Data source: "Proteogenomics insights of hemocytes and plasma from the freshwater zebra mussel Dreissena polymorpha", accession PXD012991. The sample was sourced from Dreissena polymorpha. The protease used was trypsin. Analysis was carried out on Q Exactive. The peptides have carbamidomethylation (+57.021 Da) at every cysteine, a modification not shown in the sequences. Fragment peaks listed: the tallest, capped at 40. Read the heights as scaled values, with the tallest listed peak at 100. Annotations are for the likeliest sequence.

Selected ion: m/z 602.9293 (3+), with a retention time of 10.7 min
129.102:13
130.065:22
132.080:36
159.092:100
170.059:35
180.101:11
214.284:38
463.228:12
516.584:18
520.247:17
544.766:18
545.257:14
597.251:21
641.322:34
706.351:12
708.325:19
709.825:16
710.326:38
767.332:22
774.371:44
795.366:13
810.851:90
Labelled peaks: y5 = 463.23 | y6 = 520.25 | y8 = 708.33 | y9 = 795.37 | y11^2 = 544.77 | y14^2 = 709.83 | y15^2 = 767.33 | y16^2 = 810.85 | precursor-NH3^3 = 597.25 | imm. W = 159.09
Peptide: WSDNTDRHSSTGSGGSR [99%]
Mods: none
Formula: C70H107N27O30
Error: -0.9 ppm
Bonds covered: 8 of 16
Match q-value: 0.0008
Protein: B30.2/SPRY domain-containing protein (DPMN_094977, A0A9D4R3C2)
Position in protein: 711-727
Precursor neutral mass: 1805.766 Da
Stretches of unproven order: N4-D6, R7-H8, S10-T11, S13-R17